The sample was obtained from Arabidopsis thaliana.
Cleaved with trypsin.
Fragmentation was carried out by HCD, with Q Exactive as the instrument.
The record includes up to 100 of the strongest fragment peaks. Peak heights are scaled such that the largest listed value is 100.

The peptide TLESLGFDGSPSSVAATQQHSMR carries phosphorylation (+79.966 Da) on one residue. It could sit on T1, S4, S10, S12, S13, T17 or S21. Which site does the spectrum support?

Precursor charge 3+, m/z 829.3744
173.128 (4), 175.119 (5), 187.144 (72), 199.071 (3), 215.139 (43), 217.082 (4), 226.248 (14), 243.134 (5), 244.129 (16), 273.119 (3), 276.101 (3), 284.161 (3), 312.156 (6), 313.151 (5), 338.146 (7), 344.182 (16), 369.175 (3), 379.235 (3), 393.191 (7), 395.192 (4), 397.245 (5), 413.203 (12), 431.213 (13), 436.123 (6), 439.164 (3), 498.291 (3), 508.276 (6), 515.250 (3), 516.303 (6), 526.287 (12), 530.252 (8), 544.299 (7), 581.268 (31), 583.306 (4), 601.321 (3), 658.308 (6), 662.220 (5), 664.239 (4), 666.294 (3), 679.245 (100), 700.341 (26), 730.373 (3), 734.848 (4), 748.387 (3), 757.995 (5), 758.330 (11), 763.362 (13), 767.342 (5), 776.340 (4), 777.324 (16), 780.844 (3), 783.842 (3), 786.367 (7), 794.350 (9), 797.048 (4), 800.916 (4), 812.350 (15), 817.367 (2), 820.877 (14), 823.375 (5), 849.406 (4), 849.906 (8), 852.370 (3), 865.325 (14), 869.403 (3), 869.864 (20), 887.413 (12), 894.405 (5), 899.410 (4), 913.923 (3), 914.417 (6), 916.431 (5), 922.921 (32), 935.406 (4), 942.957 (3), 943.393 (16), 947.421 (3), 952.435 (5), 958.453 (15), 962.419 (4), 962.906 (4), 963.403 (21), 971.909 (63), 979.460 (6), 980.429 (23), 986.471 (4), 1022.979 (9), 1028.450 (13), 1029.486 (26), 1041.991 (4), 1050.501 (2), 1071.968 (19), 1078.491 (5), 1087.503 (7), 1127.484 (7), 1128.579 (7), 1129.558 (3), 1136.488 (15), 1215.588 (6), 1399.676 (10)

TLESLGFDGS[Phospho]PSSVAATQQHSMR, modified at S10. Localization to S10 is in line with y_13++ at 700.341 and y_13 at 1399.676; localization to S12 is not. S10 fits y_13++ at 700.341, y_11 at 1215.588 and y_13 at 1399.676; the alternative, S13, fails to. For y_15++ at 812.350, y_16++ at 869.864 and y_18++ at 971.909, S10 gives a match and placement on S4 gives none.

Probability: 99%
Assignments: y_1 at 175.119; a_2 at 187.144; internal-ES-H2O at 199.071; b_2 at 215.139; internal-ES at 217.082; internal-LE at 243.134; internal-AAT at 244.129; b_3 at 344.182; y_3 at 393.191; b_4-H2O at 413.203; b_4 at 431.213; y_9++ at 515.250; a_5 at 516.303; b_5-H2O at 526.287; y_4 at 530.252; b_5 at 544.299; b_6-H2O at 583.306; b_6 at 601.321; y_5 at 658.308; y_13++ at 700.341; b_7-H2O at 730.373; y_14-H3PO4++ at 734.848; b_7 at 748.387; y_21+++ at 757.995; y_21+++ M+1 at 758.330; y_15-H3PO4++ at 763.362; y_14++ at 783.842; y_6 at 786.367; y_15++ at 812.350; y_16-H3PO4++ at 820.877; parent-H2O+++ at 823.375; y_7-H2O at 869.403; y_16++ at 869.864; y_7 at 887.413; y_17-H3PO4++ at 894.405; y_18-H3PO4++ at 922.921; y_17++ at 943.393; y_8 at 958.453; y_18-H2O++ at 962.906; y_18-NH3++ at 963.403; y_18++ at 971.909; y_19-H3PO4++ at 979.460; y_20-H3PO4++ at 1022.979; y_19++ at 1028.450; y_9 at 1029.486; b_21-H3PO4++ at 1041.991; y_20++ at 1071.968; y_21-H3PO4++ at 1087.503; y_21-H2O++ at 1127.484; y_21++ at 1136.488; y_11 at 1215.588; y_13 at 1399.676